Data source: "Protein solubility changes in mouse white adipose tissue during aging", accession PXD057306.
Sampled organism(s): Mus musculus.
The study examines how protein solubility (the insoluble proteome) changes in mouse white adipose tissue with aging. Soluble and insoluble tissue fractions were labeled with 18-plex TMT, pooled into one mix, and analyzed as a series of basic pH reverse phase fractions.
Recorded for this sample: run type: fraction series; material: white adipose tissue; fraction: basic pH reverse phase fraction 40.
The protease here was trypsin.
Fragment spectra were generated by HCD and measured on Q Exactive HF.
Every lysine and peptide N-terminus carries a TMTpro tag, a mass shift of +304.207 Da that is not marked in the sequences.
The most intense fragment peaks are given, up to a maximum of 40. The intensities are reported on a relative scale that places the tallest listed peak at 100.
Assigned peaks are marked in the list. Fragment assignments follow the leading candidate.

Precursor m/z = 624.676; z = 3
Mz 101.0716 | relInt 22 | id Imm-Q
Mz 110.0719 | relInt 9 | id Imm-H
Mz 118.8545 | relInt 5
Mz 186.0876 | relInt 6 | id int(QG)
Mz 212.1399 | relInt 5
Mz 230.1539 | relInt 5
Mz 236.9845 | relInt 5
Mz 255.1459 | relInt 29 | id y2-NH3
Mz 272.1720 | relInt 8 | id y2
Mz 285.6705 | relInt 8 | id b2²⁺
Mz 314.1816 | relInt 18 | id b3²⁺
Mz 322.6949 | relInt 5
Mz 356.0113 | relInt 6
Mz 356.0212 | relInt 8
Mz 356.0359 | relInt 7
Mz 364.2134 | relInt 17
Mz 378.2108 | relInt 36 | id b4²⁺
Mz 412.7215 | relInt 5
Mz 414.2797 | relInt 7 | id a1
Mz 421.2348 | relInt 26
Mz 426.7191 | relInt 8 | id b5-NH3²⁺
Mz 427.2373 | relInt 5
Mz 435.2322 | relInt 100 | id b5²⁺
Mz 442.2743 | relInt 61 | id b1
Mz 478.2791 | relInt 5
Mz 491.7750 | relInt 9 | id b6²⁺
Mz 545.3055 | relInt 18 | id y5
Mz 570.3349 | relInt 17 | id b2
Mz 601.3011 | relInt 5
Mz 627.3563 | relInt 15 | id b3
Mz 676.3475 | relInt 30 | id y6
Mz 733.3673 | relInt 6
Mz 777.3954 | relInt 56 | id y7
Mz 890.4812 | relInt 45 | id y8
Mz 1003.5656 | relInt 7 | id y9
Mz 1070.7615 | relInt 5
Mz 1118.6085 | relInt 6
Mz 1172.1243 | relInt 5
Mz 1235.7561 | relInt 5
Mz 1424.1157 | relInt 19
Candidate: HQGQNLLTMTTAPR
Confidence: very high, 99%
Alternative assignments: n/a
Modifications: only the fixed ones; Elemental formula: C73[13C]7H135N23[15N]2O24S; Intensity explained: 77%; Backbone bonds with an ion: 10 of 13; Source protein: Amine oxidase [copper-containing] 3 (Aoc3, O70423); Protein positions: 203-216; Organism: Mus musculus; Neutral mass: 1871.006 Da; Order taken from the database: T10-A12, P13-R14